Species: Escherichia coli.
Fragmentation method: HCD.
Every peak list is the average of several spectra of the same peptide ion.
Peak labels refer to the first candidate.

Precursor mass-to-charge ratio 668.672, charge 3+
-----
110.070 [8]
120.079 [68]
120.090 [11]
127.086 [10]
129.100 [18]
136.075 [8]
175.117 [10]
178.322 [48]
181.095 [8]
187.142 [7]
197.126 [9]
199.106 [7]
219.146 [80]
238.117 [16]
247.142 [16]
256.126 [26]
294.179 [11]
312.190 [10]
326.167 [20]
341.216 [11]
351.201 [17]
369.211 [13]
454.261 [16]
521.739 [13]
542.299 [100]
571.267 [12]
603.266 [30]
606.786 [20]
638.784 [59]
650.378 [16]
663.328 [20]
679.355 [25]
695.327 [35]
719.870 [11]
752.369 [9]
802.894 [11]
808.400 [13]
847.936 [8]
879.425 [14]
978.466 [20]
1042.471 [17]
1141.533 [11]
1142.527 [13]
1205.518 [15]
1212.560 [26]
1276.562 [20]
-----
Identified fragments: y(1) 175.117 | y(6) 542.299 | y(7) 679.355 | y(8) 808.400 | y(10) 1042.471 | y(10)(2+) 521.739 | y(11) 1205.518 | y(11)(2+) 603.266 | y(12) 1276.562 | y(12)(2+) 638.784 | y(13)(2+) 695.327 | y(17)(2+) 879.425 | b(2) 247.142 | y(10)-64 978.466 | y(11)-64 1141.533 | y(11)-64(2+) 571.267 | y(12)-64 1212.560 | y(12)-64(2+) 606.786 | y(13)-64(2+) 663.328 | a(2) 219.146 | internal PT-18 181.095 | internal PT 199.106 | internal GPT-18 238.117 | internal GPT 256.126 | internal PTL-18 294.179 | internal PTL 312.190 | internal GPTL 369.211 | immonium H 110.070 | immonium F 120.079 | immonium Y 136.075 | y(11)-64 M+1 1142.527
Likeliest peptide: FVGPTLIAYSM[Oxidation]EHPGAAAR
Chance of being right: 0.99
Other contenders: none in contention
Elemental formula: C90H138N24O26S | Calculated mass: 2002.9935 Da | Explained intensity: 77% | Bond coverage: 9 of 18 | From protein: Large ribosomal subunit protein uL10 (rplJ, P0A7J3) | Species: Escherichia coli